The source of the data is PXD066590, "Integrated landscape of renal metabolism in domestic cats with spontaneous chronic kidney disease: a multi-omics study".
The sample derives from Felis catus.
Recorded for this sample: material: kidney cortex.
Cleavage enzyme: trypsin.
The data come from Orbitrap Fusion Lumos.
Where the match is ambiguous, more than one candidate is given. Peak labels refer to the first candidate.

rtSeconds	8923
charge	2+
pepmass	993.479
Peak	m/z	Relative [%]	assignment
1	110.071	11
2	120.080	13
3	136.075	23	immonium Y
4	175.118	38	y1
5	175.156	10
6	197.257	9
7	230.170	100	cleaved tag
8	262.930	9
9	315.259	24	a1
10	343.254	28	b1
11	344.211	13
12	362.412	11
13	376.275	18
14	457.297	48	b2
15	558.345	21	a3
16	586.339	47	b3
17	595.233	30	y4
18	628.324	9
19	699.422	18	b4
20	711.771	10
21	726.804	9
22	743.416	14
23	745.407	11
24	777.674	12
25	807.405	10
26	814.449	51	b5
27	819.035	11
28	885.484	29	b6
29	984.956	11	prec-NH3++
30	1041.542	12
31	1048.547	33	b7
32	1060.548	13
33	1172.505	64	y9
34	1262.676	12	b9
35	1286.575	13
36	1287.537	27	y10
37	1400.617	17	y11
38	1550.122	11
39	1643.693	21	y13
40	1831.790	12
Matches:
1. (+229.16)-LNEIDAYLTEC(+57.02)MER, 99%
Mods: a TMT 6/10/11-plex tag on the N-terminus and carbamidomethylation on C11; Molecular formula: C81[13C]4H137N20[15N]O29S2; Monoisotopic mass: 1984.9437 Da; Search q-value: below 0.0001; From protein: Ectonucleoside triphosphate diphosphohydrolase 1 (ENTPD1, A0ABI7WXF9); Organism: Felis catus; Residues whose order the peaks leave open: L8-T9, C11-E13